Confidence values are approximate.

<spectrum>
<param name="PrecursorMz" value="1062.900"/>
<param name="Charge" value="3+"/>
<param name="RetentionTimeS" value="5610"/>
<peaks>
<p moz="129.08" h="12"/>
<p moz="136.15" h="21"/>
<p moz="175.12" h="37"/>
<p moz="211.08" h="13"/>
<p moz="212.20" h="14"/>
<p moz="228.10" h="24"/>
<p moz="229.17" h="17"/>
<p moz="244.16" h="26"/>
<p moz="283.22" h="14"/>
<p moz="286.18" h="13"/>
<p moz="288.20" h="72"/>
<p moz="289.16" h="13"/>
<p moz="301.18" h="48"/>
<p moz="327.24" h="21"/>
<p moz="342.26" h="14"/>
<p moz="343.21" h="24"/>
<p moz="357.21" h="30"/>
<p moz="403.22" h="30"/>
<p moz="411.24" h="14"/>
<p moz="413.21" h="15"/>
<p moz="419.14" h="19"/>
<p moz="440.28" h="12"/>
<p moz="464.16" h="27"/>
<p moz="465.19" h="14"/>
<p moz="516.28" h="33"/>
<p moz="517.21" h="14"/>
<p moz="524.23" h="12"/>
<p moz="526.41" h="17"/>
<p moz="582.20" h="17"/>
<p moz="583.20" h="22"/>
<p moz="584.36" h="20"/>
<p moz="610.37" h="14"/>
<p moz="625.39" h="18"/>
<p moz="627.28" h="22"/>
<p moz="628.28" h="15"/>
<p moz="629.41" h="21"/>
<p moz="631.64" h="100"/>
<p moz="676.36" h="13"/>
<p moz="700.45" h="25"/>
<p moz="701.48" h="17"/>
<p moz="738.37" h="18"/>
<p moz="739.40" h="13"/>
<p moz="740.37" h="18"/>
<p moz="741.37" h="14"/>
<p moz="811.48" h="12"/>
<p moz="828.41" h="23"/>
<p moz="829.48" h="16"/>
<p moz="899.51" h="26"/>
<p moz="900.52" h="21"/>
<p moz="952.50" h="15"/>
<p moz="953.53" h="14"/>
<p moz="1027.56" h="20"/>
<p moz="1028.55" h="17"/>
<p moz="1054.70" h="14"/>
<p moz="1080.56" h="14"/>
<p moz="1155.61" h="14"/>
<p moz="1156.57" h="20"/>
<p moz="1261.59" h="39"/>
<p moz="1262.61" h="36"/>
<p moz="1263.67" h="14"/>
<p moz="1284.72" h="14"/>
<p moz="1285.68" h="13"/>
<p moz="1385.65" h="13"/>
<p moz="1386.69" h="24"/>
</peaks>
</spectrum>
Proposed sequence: VQDAGLSQISVTNSAINNLPPDVDLVITHR
Estimated probability: 90%
Matched intensity: 27%
Cleavages seen: 9 of 29
Observed mass: 3185.678 Da
Fragment matches: 631.64 -> y11++; 1261.59 -> y11; 175.12 -> y1; 1262.61 -> y11 M+1; 343.21 -> b3; 228.10 -> b2; 738.37 -> y6; 625.39 -> y5; 526.41 -> y4; 413.21 -> y3; 952.50 -> y8; 1080.56 -> b11-H2O; 211.08 -> b2-NH3

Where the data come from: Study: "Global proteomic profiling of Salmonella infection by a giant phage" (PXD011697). Sample origin: Salmonella phage SPN3US. Sample details: material: cells; medium: M9CA medium with glucose. Cleavage enzyme: trypsin. The mass spectrometer was Orbitrap Fusion Lumos. Fragment tolerance: 0.5 m/z.